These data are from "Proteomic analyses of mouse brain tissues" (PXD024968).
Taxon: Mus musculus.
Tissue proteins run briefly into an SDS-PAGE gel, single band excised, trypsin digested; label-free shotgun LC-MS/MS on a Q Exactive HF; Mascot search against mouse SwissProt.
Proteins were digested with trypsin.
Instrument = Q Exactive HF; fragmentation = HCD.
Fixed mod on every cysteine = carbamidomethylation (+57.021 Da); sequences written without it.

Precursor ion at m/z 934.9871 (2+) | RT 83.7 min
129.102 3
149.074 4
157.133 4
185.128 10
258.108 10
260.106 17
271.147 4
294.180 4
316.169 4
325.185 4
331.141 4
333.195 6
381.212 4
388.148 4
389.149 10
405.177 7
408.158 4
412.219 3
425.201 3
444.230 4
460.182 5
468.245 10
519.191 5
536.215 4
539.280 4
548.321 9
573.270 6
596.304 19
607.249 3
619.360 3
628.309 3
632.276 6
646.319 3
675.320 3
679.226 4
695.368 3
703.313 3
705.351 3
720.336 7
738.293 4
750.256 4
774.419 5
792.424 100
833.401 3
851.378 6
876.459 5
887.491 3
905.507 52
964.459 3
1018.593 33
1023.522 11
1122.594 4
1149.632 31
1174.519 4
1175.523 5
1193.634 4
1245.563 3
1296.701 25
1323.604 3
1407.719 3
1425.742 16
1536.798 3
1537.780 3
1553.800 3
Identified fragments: y2 +FK at 294.18, y3 +S at 381.21, y4 +S at 468.25, y5 +A at 539.28, y6 +G at 596.30, y7 +V at 695.37, y8 +P at 792.42, y9 +L at 905.51, y10 +I at 1018.59, y11 +M at 1149.63, y12 +F at 1296.70, y13 +E at 1425.74, y14 +Q at 1553.80, b2 +LA at 185.13, b3 +M at 316.17, b4 +Q at 444.23, b5 +E at 573.27, b6 +F at 720.34, b7 +M at 851.38, b8 +I at 964.46, y1-H2O at 129.10, y8-H2O at 774.42, y9-H2O at 887.49, y13-H2O at 1407.72, b6-NH3 at 703.31, a2 at 157.13, QE internal at 258.11, MQ internal at 260.11, PVGA internal at 325.19, AMQ internal at 331.14, MQE internal at 389.15, QEF internal at 405.18, EFM internal at 408.16, PVGAS internal at 412.22, AMQE internal at 460.18, MQEF internal at 536.22
Matches:
1. LAMQEFMILPVGASSFK: very high
Mods: none
Formula: C86H137N19O23S2
Precursor error: +1.1 ppm
Backbone bonds with an ion: 14 of 16
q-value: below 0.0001
From protein: Beta-enolase (Eno3, P21550)